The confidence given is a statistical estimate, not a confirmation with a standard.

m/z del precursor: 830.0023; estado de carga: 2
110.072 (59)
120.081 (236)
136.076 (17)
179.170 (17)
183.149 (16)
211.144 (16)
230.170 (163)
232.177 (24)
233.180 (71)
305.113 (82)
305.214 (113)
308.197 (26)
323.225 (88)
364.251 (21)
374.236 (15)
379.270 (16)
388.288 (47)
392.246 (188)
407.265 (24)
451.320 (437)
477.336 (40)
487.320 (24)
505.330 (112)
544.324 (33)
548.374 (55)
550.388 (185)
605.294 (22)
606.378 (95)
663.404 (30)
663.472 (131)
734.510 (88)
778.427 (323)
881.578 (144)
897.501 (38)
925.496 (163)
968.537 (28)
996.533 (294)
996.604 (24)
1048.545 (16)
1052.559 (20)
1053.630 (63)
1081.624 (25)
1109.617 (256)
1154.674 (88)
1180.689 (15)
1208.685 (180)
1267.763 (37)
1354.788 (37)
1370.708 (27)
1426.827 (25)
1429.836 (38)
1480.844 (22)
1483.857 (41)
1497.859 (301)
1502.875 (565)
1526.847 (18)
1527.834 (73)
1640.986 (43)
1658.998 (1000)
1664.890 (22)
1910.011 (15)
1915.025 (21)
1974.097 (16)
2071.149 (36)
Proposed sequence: (tmtpro)-SITGDFALVK(tmtpro), 99%
PTMs: a TMTpro tag on the N-terminus and a TMTpro tag on K10
Molecular formula: C64[13C]14H129N13[15N]4O21
Monoisotopic mass: 1657.9900 Da
Error: +0.0 ppm
Share of listed intensity explained: 67%
Bonds covered: 9 of 9
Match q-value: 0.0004
Protein: Succinyl-CoA:3-ketoacid-coenzyme A transferase (OXCT1, A0A9F2KWL1)
Residues: 213-222
Neutral mass: 1657.990 Da
Order taken from the database: none
Fragment ions: imm F (120.081), whole tag (305.214), a1 (364.251), b1 (392.246), y1 (451.320), a2 (477.336), b2-H2O (487.320), b2 (505.330), y2 (550.388), b3 (606.378), b4 (663.404), y3 (663.472), y4 (734.510), b5 (778.427), y5 (881.578), a6 (897.501), b6 (925.496), a7 (968.537), b7 (996.533), y6 (996.604), y7 (1053.630), a8 (1081.624), b8 (1109.617), y8 (1154.674), a9 (1180.689), b9 (1208.685), y9 (1267.763), parent (1658.998)

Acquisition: This sample is of Python bivittatus origin. The sample: material: heart ventricle tissue; mixed: pooled feeding timepoints (TMT multiplex). Enzyme: trypsin. Tandem mass spectra were obtained on Q Exactive HF-X. Fragments with a clear isotope pattern were recalculated as singly charged ions.